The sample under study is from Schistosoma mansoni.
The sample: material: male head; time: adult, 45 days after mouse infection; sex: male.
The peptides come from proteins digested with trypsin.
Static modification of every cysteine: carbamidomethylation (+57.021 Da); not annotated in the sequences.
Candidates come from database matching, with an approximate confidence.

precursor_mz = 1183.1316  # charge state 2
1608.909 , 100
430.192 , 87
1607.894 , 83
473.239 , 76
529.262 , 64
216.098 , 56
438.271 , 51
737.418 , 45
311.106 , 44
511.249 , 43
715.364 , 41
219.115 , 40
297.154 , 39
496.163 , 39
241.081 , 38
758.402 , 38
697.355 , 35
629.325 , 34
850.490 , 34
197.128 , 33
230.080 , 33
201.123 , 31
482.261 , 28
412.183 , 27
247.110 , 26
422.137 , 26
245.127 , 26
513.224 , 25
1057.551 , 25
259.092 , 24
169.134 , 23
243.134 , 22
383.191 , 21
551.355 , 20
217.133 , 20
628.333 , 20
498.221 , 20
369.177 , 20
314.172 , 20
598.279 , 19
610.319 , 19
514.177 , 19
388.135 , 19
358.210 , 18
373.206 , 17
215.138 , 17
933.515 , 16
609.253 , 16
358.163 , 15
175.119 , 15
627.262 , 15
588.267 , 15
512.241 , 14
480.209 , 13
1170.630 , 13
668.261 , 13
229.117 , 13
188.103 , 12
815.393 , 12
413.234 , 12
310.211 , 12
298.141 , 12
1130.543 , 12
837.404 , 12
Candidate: EEEGSLIPVLQLGEITFTYVK (confidence 90%)
Modifications: none; Elemental formula: C109H173N23O35; Matched intensity: 21%; Backbone bonds with an ion: 6 of 20; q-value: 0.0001; Protein: Putative clathrin coat assembly protein ap-1 (A0A3Q0KGX2); Species: Schistosoma mansoni
What each peak is: y14 13C (1608.909) | y14 (1607.894) | b2-H2O (241.081) | y6 (758.402) | y9 (1057.551) | b2 (259.092) | b5-H2O (514.177) | b3 (388.135) | b6-H2O (627.262) | y10 (1170.630) | b8-H2O (837.404)